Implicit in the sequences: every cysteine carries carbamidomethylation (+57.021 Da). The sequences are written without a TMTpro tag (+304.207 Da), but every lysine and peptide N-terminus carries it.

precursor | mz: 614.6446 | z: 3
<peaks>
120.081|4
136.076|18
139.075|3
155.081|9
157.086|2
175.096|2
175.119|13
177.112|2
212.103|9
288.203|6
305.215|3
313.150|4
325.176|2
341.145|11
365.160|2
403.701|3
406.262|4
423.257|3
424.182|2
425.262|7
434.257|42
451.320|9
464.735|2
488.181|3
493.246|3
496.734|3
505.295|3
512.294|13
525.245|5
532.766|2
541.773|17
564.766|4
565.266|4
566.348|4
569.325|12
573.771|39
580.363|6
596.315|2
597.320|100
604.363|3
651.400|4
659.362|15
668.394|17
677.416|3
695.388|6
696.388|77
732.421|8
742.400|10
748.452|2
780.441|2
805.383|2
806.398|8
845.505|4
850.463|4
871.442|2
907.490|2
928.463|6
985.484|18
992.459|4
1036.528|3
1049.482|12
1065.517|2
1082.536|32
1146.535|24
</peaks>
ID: EYVPGGEM(ox)FSHLR, secure
Modified residues: oxidation on M8
Formula: C76[13C]7H125N19[15N]2O24S
Monoisotopic mass: 1840.9103 Da
Precursor mass error: +0.9 ppm
Protein's organism: Mus musculus
Observed mass: 1840.912 Da
Peptide ends: one end was not made by the enzyme
Residues whose order the peaks leave open: none
Labelled peaks: {"b(2)+": 597.32, "b(3)+": 696.39, "b(1)+": 434.26, "y(10)++": 573.77, "y(10)-CH4SO+": 1082.54, "y(10)+": 1146.54, "immonium Y": 136.08, "y(9)-CH4SO+": 985.48, "y(10)-CH4SO++": 541.77, "a(3)+": 668.39, "y(5)+": 659.36, "y(1)+": 175.12, "y(4)+": 512.29, "y(9)+": 1049.48, "a(2)+": 569.33, "int PGGE": 341.15, "y(6)-CH4SO+": 742.40, "int PG": 155.08, "int PGG": 212.10, "y(6)+": 806.40, "y(3)+": 425.26, "y(2)+": 288.20, "y(8)-CH4SO+": 928.46, "y(9)++": 525.25, "a(1)+": 406.26, "y(8)+": 992.46, "y(10)-H2O++ isotope": 565.27, "immonium F": 120.08, "b(5)+": 850.46, "y(10)-H2O++": 564.77, "y(8)++": 496.73, "cleaved tag": 305.22, "y(9)-CH4SO++": 493.25, "b(7)+": 1036.53, "int PGGEM(ox)": 488.18, "y(6)++": 403.70, "y(7)-CH4SO+": 871.44, "y(8)-CH4SO++": 464.74, "b(6)+": 907.49}

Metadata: Biological source: Mus musculus. The sample: extract: streptavidin-enriched biotinylated proteins; fraction: fraction 4. Protease used: trypsin. Fragmentation was carried out by HCD.